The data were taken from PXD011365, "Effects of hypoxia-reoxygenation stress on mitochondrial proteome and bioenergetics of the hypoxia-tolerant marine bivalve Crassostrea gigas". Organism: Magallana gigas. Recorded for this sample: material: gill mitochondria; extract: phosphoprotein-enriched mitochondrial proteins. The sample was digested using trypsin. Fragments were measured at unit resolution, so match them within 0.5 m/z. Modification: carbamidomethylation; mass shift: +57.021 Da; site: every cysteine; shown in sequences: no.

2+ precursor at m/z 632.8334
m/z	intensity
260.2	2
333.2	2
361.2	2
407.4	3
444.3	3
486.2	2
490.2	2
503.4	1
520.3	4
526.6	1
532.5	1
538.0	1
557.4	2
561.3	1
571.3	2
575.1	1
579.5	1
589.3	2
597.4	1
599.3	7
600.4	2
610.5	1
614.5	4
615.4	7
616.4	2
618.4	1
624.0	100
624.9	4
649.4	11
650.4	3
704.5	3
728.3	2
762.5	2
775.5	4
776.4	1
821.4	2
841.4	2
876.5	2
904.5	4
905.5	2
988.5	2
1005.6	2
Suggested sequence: QMENIELFLK 99%
Mods: none
Molecular formula: C57H93N13O17S
Calculated mass: 1263.6533 Da
Precursor error: -0.8 ppm
Intensity explained: 69%
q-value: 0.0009
Order not fixed by the main ion series: Q1-E3, F8-K10
Explained peaks: a3+ 361.2, y3+ 407.4, y4+ 520.3, b5-NH3+ 599.3, b5-NH3+ M+1 600.4, parent-H2O++ 624.0, y5+ 649.4, y5+ M+1 650.4, b6-NH3+ 728.3, y6+ 762.5, y7+ 876.5, b8-NH3+ 988.5